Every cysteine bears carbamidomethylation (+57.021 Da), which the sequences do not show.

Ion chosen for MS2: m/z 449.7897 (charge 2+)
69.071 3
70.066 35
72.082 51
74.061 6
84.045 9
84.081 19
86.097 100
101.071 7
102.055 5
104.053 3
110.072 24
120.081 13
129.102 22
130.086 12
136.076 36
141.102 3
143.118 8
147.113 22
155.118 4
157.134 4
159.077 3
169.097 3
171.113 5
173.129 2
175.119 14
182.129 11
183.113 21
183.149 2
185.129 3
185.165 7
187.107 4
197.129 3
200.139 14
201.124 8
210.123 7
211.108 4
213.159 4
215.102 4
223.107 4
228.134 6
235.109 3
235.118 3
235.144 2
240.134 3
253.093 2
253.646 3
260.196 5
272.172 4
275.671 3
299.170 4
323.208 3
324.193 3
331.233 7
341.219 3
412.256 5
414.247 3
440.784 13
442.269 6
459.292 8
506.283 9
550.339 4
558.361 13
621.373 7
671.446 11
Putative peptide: QVIVQALK
Confidence: very high
Modified residues: none
Error: +0.1 ppm
Bond coverage: 6 of 7
Order not shown by the fragments: Q1-V2
What each peak is: 72.082 is V immonium | 84.045 is Q-17 immonium | 84.081 is K-17 immonium | 86.097 is L/I immonium | 101.071 is a1 | 129.102 is y1-18 | 130.086 is y1-17 | 147.113 is y1 | 157.134 is int AL-28 | 185.129 is int AL | 185.165 is int VI-28 | 200.139 is a2 | 210.123 is b2-18 | 211.108 is b2-17 | 213.159 is int VI | 228.134 is b2 | 260.196 is y2 | 299.170 is int VQA | 323.208 is b3-18 | 324.193 is b3-17 | 331.233 is y3 | 341.219 is b3 | 412.256 is int IVQA | 440.784 is precursor-18(2+) | 442.269 is y4-17 | 459.292 is y4 | 550.339 is b5-18 | 558.361 is y5 | 621.373 is b6-18 | 671.446 is y6

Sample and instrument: The analysed material came from Myxococcus xanthus DK 1622. Recorded for this sample: strain: DK1622 derivative. Protease used: trypsin. Instrument = Q Exactive.